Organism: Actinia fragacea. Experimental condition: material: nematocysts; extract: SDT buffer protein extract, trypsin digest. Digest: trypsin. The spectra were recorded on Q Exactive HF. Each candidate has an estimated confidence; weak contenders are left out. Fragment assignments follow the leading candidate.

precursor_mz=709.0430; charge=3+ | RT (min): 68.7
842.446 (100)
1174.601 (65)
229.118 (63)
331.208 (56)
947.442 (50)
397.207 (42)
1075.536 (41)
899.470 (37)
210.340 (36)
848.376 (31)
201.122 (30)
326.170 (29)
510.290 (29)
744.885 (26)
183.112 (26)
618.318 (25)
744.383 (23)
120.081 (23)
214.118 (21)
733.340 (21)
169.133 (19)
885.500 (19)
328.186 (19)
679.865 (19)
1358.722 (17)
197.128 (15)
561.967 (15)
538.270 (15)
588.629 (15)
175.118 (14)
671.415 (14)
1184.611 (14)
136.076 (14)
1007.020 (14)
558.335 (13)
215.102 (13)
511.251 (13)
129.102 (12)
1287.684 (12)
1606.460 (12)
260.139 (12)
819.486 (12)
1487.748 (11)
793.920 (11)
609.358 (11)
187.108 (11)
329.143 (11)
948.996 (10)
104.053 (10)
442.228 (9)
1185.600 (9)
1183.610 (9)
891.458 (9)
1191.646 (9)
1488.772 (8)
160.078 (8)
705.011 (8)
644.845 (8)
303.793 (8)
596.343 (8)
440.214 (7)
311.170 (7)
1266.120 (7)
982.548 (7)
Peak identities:
mz,ion
175.118,y1 +R
331.208,y3 +GV
618.318,y6 +TAD
733.340,y7 +D
848.376,y8 +D
947.442,y9 +V
1075.536,y10 +K
538.270,y10++
1174.601,y11 +V
1287.684,y12 +I
1358.722,y13 +A
679.865,y13++
744.383,y14++ +E
793.920,y15++ +V
842.446,y16++ +P
899.470,y17++ +N
948.996,y18++ +V
229.118,b2 +LD
328.186,b3 +V
442.228,b4 +N
201.122,a2
169.133,int. PV-CO
187.108,int. DV-CO
197.128,int. PV
214.118,int. VN
215.102,int. DV
311.170,int. VNP
326.170,int. PVE
329.143,int. DVN
397.207,int. PVEA
440.214,int. NPVE
510.290,int. PVEAI
609.358,int. PVEAIV
744.885,y14++ isotope
Best match: LDVNPVEAIVKVDDTADGVR (confidence 99%)
Formula: C91H153N25O33 | Matched intensity: 70% | Cleavages seen: 15 of 19 | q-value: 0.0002 | Source protein: Uncharacterized protein LOC116289900 (LOC116289900, A0A6P8HAR1) | Residues whose order the peaks leave open: L1-D2, T15-D17, G18-V19